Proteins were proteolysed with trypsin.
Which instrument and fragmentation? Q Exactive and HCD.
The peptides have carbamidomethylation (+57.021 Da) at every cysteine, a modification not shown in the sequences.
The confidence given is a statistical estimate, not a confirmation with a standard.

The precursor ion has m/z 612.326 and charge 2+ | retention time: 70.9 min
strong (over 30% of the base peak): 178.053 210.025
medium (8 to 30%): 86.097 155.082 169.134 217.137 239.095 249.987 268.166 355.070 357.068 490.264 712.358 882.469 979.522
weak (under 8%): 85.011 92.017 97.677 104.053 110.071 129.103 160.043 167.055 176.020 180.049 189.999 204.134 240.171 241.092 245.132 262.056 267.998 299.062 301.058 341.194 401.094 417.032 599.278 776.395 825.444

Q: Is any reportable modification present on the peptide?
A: Nope.

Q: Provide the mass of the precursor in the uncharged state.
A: The expression (m/z − 1.00728) × 2 evaluates to 1222.637 Da.

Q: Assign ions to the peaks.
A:
ion	m/z
imm L/I	86.097
imm M	104.053
imm H	110.071
y1-18	129.103
y2	204.134
a2	217.137
b2	245.132
PGI internal	268.166
y3	341.194
y9(2+)	490.264
y5	599.278
y6	712.358
y7	825.444
y8	882.469
y9	979.522

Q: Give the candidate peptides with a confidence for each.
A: IMPGILEEHGK
Posterior probability: 99%
Competing matches: nothing close

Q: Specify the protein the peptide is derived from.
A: Citrate synthase (LtaPh_1807051, A0A640KJY8, Leishmania tarentolae), residues 387 to 397 (other genes whose proteins hold it: 1).

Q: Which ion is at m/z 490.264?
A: The annotation at m/z 490.264 is y9(2+), which stands for the last 9 residues (PGILEEHGK), charge 2+.

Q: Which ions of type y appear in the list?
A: y2, y3, y5, y6, y7, y8 and y9.